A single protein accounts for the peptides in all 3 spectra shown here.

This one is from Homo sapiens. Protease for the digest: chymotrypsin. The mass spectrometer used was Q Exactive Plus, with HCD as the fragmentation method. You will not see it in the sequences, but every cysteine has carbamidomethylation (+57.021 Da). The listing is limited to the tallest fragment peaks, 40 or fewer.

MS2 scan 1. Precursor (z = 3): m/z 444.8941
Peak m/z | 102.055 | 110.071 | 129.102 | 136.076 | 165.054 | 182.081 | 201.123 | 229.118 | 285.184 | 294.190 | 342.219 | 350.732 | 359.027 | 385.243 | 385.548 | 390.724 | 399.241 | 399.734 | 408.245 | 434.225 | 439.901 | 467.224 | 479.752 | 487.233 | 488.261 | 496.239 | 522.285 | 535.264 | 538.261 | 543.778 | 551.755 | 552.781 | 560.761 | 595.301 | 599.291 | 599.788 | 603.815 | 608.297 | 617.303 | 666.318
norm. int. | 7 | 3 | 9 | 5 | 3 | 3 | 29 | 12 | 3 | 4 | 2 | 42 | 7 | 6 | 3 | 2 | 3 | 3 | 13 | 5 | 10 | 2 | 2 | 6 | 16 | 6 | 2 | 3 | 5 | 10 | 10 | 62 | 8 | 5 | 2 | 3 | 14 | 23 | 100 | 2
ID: VEECN(deam)GRRAKL
Probability: 99%
Peaks accounted for:
ion	m/z
y10++	617.303
y9++	552.781
y6++	350.732
a2+	201.123
y10-H2O++	608.297
y8++	488.261
y7++	408.245
b2+	229.118
y9-H2O++	543.778
immonium E	102.055
y7-NH3++	399.734
y8-NH3++	479.752
y6-NH3++	342.219

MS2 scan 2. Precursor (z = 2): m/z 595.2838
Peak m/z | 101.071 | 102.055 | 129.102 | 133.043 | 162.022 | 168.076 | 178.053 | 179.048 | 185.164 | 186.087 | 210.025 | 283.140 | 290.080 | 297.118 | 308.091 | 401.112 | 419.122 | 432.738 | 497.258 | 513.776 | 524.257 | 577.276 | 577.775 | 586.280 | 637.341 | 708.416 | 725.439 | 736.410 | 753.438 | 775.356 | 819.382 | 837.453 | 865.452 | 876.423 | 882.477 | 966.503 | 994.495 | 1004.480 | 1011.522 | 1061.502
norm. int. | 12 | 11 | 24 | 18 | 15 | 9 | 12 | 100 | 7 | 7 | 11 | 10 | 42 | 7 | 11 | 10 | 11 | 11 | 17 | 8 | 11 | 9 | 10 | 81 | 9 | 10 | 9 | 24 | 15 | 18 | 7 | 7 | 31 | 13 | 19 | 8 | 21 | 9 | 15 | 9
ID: QGQARLVEEC
Probability: 99%
Peaks accounted for:
ion	m/z
y1+	179.048
prec-H2O++	586.280
y2-H2O+	290.080
b8-NH3+	865.452
b7-NH3+	736.410
b9-NH3+	994.495
b8+	882.477
immonium C(cam)	133.043
b9-H2O++	497.258
b9+	1011.522
b7+	753.438
y7+	876.423
a1+	101.071
immonium E	102.055
y2+	308.091
b5-NH3+	524.257
b8-H2O++	432.738
y3-H2O+	419.122
b6-NH3+	637.341
y9+	1061.502
y8+	1004.480
b2-H2O+	168.076
a7+	725.439
b2+	186.087
b3-NH3+	297.118

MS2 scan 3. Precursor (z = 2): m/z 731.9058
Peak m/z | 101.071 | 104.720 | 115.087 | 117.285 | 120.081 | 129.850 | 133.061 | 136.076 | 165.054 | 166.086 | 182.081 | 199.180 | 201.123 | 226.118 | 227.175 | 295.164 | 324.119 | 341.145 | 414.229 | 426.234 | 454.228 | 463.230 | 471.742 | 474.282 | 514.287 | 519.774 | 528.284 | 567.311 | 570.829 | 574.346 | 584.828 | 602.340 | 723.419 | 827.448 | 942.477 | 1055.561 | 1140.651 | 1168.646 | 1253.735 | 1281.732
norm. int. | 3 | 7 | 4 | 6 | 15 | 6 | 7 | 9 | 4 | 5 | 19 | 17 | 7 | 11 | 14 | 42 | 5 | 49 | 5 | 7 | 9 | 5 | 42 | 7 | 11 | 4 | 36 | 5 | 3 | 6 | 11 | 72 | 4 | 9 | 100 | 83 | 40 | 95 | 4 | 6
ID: RLGFQPQDIIIY
Probability: 99%
Peaks accounted for:
ion	m/z
b8+	942.477
b10+	1168.646
b9+	1055.561
b5+	602.340
int. PQD	341.145
y2+	295.164
b8++	471.742
a10+	1140.651
b9++	528.284
y1+	182.081
int. II-CO	199.180
immonium F	120.081
int. II	227.175
b10++	584.828
int. QP	226.118
int. PQDI	454.228
immonium Y	136.076
b7+	827.448
b4+	474.282
b11+	1281.732
a5+	574.346
b7++	414.229
int. PQDII	567.311
b8-NH3++	463.230
b9-NH3++	519.774
a11+	1253.735
immonium Q	101.071

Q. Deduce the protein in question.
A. Phosphatidylserine lipase ABHD16A (ABHD16A, O95870).

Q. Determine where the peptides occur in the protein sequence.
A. QGQARLVEEC (239-248), VEECNGRRAKL (245-255), RLGFQPQDIIIY (341-352).

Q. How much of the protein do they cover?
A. 29 of its 558 residues (5%).